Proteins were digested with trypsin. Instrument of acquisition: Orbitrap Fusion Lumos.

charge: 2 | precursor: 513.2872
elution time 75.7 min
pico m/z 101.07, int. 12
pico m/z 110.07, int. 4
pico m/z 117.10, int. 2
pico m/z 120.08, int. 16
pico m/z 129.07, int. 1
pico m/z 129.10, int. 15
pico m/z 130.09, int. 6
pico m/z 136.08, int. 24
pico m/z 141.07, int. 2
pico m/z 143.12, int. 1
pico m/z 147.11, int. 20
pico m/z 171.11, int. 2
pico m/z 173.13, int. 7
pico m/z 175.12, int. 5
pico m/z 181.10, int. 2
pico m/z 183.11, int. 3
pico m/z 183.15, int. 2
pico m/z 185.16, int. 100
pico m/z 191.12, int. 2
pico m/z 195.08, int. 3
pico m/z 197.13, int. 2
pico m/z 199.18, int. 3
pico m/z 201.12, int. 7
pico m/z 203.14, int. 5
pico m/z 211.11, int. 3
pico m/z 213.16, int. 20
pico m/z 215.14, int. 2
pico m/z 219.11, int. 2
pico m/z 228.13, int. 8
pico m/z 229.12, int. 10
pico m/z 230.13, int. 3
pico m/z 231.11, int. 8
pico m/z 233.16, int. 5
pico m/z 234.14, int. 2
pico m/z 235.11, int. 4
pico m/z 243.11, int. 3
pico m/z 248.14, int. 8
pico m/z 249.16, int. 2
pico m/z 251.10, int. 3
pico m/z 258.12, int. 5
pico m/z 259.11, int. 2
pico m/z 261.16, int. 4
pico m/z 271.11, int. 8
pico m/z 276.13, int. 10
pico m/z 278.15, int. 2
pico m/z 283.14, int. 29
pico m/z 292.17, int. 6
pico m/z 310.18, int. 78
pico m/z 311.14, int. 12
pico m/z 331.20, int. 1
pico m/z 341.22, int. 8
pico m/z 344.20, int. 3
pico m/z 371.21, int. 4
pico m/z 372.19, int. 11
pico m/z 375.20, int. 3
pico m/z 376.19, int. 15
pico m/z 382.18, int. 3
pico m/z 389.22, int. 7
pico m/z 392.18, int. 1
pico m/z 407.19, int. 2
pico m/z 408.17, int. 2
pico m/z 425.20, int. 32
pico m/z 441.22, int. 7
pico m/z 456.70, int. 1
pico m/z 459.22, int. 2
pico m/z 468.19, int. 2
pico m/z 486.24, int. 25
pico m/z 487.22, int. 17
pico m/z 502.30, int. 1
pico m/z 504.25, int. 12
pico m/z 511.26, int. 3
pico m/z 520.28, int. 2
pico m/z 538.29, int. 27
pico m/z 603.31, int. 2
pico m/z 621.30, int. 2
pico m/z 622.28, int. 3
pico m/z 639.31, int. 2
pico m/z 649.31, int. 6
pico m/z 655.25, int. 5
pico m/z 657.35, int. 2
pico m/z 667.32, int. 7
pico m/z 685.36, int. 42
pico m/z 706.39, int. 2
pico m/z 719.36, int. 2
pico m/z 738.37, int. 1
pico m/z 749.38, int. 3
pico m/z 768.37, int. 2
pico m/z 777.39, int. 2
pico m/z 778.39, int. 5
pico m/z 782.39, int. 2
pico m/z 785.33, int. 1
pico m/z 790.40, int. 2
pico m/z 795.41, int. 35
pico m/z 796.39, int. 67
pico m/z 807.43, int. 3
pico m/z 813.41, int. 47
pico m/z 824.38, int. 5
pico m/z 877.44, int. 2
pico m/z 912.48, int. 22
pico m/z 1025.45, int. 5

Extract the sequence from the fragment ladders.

Since the precursor at m/z 513.2872 has charge 2+, its neutral mass is 1024.560 Da.

y series from the C-terminal end, starting value H2O + H+ (19.018):
y1 147.11: +128.09 = K
y2 310.18: +163.07 = Y
y3 425.20: +115.02 = D
y4 538.29: +113.09 = L/I
y5 685.36: +147.07 = F
y6 813.41: +128.05 = Q
y7 912.48: +99.07 = V
Last y ion to MH+: 113.09 = L/I

b ladder, read from the N-terminal end, beginning with a proton (1.007):
b2 213.16: +212.15 = a mass that would fit L/I + V
b3 341.22: +128.06 = Q

The matching peptide is LVQFLDYK; 1024.559 Da is its calculated mass. The masses do not tell L from I, so that choice is not read from the ladders.

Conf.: almost certain
Peaks accounted for:
mz,ion
101.07,imm Q
120.08,imm F
129.10,y1-H2O
130.09,y1-NH3
136.08,imm Y
147.11,y1
185.16,a2
201.12,int(LD-CO)
213.16,b2
228.13,int(VQ)
229.12,int(LD)
233.16,int(FL-CO)
248.14,int(QF-CO)
261.16,int(FL)
276.13,int(QF)
292.17,y2-H2O
310.18,y2
341.22,b3
375.20,int(VQF)
376.19,int(FLD)
389.22,int(QFL)
392.18,int(LDY)
407.19,y3-H2O
408.17,y3-NH3
425.20,y3
504.25,int(QFLD)
520.28,y4-H2O
538.29,y4
685.36,y5
795.41,y6-H2O
796.39,y6-NH3
813.41,y6
912.48,y7